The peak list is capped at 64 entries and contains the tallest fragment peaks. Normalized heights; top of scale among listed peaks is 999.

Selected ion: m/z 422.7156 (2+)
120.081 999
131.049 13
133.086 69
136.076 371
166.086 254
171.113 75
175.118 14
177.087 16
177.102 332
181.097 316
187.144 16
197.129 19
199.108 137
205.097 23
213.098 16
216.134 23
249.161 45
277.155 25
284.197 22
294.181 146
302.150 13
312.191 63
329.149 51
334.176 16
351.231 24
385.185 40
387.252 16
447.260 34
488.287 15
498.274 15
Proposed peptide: GFPTIYF
Assignment confidence: high
Runners-up: none
Mods: none
Mass error: -0.1 ppm
Backbone bonds with an ion: 4 of 6
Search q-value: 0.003
Termini: one end was not made by the enzyme
Order taken from the database: G1-F2, T4-I5
Interpreted peaks:
120.081 999 F immonium
131.049 13 none
133.086 69 none
136.076 371 Y immonium
166.086 254 y1
171.113 75 internal PT-CO
175.118 14 none
177.087 16 none
177.102 332 a2
181.097 316 internal PT-H2O
187.144 16 none
197.129 19 none
199.108 137 internal PT
205.097 23 b2
213.098 16 none
216.134 23 none
249.161 45 internal IY-CO
277.155 25 internal IY
284.197 22 none
294.181 146 internal PTI-H2O
302.150 13 b3
312.191 63 internal PTI
329.149 51 y2
334.176 16 none
351.231 24 none
385.185 40 b4-H2O
387.252 16 none
447.260 34 none
488.287 15 none
498.274 15 b5-H2O

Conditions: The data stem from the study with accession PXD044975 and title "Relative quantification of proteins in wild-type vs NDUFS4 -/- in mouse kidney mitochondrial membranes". This one is from Mus musculus. Recorded for this sample: material: kidney mitochondrial membranes; genotype: wild type; health: healthy; time: age 4-5 weeks. Protease: trypsin. These are HCD spectra acquired on Q Exactive HF.